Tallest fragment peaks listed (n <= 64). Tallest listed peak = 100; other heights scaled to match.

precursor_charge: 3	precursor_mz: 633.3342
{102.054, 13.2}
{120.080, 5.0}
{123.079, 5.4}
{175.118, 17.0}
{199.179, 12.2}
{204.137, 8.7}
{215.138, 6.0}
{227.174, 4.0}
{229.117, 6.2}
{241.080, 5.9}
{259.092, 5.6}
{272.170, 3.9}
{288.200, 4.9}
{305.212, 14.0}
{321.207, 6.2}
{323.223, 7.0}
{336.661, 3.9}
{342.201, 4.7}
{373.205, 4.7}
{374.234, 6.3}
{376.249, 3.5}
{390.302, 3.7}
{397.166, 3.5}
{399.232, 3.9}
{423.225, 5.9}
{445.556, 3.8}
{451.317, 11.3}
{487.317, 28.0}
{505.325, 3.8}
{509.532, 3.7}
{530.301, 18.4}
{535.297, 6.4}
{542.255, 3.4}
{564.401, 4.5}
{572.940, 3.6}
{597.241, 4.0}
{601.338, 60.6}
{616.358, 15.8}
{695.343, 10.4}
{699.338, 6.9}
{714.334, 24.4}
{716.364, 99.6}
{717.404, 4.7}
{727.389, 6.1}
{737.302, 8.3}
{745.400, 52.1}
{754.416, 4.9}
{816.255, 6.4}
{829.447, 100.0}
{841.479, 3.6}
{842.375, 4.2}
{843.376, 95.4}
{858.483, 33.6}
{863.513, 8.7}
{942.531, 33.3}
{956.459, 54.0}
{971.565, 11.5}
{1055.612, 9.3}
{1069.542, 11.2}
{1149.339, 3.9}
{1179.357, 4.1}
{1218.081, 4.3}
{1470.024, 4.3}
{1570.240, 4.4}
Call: [+304.2071]-S[+79.9663]LEELLLDANQLR
Match confidence: fairly confident, 95%
Not ruled out: none
Mods: a TMTpro tag on the N-terminus and phosphorylation on S1 | Molecular formula: C73[13C]7H138N19[15N]2O29P | Calculated monoisotopic mass: 1896.9882 Da | Mass error: -3.9 ppm | Explained intensity: 79% | Bond coverage: 9 of 12 | Order not shown by the fragments: S1-E3, N10-Q11
Interpreted peaks: 175.12 [y1], 288.20 [y2], 530.30 [y4], 601.34 [y5], 716.36 [y6], 829.45 [y7], 942.53 [y8], 1055.61 [y9], 714.33 [b3], 843.38 [b4], 956.46 [b5], 1069.54 [b6], 399.23 [y3-NH3], 699.34 [y6-NH3], 487.32 [b2-H3PO4], 616.36 [b3-H3PO4], 745.40 [b4-H3PO4], 858.48 [b5-H3PO4], 971.57 [b6-H3PO4], 199.18 [int. LL-CO], 227.17 [int. LL], 229.12 [int. LD], 241.08 [int. EE-H2O], 259.09 [int. EE], 342.20 [int. LLD], 102.05 [E immonium], 305.21 [tag ion]

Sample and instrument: Sample conditions: fraction: 7. Protein digestion was performed with trypsin. Tandem mass spectra were obtained by HCD.